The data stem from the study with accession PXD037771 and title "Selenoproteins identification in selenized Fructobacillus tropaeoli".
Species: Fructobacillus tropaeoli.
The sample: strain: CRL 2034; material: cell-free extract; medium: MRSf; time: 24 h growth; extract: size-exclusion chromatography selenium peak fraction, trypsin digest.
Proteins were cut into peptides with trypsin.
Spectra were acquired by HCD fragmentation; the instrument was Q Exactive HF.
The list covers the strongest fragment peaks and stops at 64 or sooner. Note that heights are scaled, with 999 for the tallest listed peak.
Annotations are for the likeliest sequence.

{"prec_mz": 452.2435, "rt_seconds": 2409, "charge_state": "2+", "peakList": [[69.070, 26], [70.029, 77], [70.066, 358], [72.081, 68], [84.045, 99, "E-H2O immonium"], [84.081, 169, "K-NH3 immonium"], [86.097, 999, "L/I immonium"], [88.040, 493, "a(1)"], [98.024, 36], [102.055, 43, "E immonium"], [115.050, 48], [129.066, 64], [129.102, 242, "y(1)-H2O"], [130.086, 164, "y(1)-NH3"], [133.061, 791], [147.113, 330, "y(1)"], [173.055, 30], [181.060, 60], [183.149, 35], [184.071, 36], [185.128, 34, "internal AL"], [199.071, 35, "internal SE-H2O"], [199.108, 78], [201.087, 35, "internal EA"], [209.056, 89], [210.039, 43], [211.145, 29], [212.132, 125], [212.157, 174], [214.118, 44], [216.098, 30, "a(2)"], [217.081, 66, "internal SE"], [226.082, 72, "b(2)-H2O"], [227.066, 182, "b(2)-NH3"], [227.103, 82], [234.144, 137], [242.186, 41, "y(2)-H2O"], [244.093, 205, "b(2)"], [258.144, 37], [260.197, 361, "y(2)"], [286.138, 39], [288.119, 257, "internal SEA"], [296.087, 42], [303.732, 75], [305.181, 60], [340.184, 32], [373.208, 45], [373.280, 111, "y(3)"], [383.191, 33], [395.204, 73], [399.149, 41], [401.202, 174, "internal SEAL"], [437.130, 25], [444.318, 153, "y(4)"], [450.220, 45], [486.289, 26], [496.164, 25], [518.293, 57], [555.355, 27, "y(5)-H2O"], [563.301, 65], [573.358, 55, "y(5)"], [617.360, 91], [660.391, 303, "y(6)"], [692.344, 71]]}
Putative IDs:
  DQSEALLK (prob. 99%)
Modifications: none
Elemental formula: C38H66N10O15
Monoisotopic mass: 902.4709 Da
Intensity explained: 59%
Backbone bonds with an ion: 6 of 7
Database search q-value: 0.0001
Protein: ATP synthase subunit b (atpF, A0A3F3H4D5)
Protein's organism: Fructobacillus tropaeoli